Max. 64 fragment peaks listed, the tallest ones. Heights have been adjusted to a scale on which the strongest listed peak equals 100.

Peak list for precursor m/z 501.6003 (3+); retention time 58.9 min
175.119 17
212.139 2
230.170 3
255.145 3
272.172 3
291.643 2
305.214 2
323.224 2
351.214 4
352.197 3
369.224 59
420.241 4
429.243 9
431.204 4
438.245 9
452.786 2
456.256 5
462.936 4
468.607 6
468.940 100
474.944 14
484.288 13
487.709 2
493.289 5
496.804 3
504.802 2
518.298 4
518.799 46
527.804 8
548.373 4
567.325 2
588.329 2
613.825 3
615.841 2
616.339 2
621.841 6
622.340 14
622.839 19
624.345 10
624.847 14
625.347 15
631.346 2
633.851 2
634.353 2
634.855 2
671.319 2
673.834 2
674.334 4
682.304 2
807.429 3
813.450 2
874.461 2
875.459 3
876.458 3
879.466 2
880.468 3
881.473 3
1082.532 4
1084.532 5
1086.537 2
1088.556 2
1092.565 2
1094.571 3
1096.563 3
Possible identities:
#1 [TMTpro]-DK[TMTpro]DS[Phospho]PPR (prob. 0.99)
Modifications: a TMTpro tag on the N-terminus, a TMTpro tag on K2 and phosphorylation on S4; Explained intensity: 55%; Backbone bonds with an ion: 5 of 6; Organism: Homo sapiens; Order not fixed by the main ion series: K2-D3
What each peak is:
468.94  parent-H3PO4^3
369.22  y3
518.80  b4-H3PO4^2
175.12  y1
484.29  b3^2
438.25  y4-H3PO4
493.29  y6-H3PO4^2
351.21  y3-H2O
420.24  b1
352.20  y3-NH3
255.15  y2-NH3
272.17  y2
305.21  whole tag
567.33  b5-H3PO4^2

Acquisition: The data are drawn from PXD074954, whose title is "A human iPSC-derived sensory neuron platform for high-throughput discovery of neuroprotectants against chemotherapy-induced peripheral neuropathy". The biological source of the sample is Homo sapiens. Sample details: run type: fraction series; extract: Fe-NTA phosphopeptide enrichment; fraction: 6. Enzyme: trypsin. Mass spectrometer Orbitrap Ascend, fragmentation HCD.